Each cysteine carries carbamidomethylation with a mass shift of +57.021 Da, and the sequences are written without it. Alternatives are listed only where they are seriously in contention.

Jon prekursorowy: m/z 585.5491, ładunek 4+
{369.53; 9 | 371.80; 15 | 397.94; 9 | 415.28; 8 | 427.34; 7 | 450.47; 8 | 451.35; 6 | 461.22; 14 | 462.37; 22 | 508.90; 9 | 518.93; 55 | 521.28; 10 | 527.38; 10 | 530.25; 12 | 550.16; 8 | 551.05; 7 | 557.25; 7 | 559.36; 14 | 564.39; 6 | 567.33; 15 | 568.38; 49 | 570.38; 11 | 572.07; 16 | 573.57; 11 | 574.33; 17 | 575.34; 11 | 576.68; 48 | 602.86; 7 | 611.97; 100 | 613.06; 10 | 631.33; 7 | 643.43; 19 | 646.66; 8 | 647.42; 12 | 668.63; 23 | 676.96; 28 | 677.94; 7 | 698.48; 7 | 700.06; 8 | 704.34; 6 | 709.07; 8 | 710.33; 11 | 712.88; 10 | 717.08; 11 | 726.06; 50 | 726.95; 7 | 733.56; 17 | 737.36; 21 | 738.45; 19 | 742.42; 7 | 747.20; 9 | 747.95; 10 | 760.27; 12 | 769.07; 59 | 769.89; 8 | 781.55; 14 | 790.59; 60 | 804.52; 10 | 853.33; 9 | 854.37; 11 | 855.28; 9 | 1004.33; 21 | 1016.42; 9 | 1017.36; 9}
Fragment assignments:
- 737.36: y(6)
- 462.37: y(8)++ +EG
- 518.93: y(9)++ +L
- 568.38: y(10)++ +V
- 611.97: y(11)++ +S
- 668.63: y(12)++ +L
- 726.06: y(13)++ +D
- 790.59: y(14)++ +E
- 415.28: b(4)
- 530.25: b(5) +D
- 631.33: b(6) +T
- 760.27: b(7) +E
- 1004.33: b(9) +ED
- 709.07: b(13)++
- 742.42: b(7)-H2O
- 643.43: b(12)-H2O++
- 559.36: b(10)++ or y(10)-H2O++
Putative peptide: LSDVDTEEDLSVLEGALQIHR
Probability: 99%
Could also be: nothing close
Elemental formula: C99H163N27O38 | Precursor mass error: +0.9 ppm | Share of listed intensity explained: 46% | Bond coverage: 11 of 20 | Order not fixed by the main ion series: L1-V4, E14-G15, A16-R21

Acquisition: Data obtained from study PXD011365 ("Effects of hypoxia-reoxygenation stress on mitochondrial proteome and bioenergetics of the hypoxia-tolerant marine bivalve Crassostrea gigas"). In terms of species, the sample is from Magallana gigas. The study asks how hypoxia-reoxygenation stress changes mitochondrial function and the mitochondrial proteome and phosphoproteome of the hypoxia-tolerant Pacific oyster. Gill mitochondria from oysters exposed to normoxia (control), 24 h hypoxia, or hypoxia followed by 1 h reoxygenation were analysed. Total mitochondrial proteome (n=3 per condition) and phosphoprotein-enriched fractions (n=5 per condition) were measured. Experimental condition: material: gill mitochondria; extract: phosphoprotein-enriched mitochondrial proteins. Digestion: trypsin. Fragment tolerance: 0.5 m/z.